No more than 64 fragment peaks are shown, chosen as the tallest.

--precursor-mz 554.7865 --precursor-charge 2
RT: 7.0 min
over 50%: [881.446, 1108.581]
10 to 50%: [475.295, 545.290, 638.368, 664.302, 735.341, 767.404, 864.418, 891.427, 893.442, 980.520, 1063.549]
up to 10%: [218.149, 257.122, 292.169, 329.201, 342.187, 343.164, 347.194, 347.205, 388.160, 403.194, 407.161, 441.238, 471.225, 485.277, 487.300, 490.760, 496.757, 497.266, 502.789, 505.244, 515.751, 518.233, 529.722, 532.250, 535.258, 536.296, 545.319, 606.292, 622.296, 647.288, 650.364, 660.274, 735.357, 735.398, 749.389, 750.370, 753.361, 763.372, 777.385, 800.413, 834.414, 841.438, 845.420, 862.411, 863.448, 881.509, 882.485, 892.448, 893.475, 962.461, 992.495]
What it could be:
1) (cam)-AVNEYKEAK | 0.85
Modifications: carbamidomethylation on the N-terminus | Elemental formula: C48H77N13O17 | Intensity explained: 51% | Backbone bonds with an ion: 8 of 8 | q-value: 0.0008
Labelled peaks: y2 = 218.149; y3 = 347.194; y4 = 475.295; y5 = 638.368; y6 = 767.404; y7 = 881.446; y8 = 980.520; y8^2 = 490.760; b3 = 342.187; b4 = 471.225; b7 = 891.427; b8 = 962.461; y6-H2O = 749.389; y6-NH3 = 750.370; y7-H2O = 863.448; y7-NH3 = 864.418; internal YK = 292.169; internal VNE = 343.164; internal NEY = 407.161; internal NEYK = 535.258

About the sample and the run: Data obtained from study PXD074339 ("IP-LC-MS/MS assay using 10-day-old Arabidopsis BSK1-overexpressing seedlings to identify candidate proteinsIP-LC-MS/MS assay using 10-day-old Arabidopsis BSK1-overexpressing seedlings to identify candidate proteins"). Material from Arabidopsis thaliana was analysed. Cleavage enzyme: trypsin. The fragmentation method was CID, and the measurements were made on timsTOF Pro.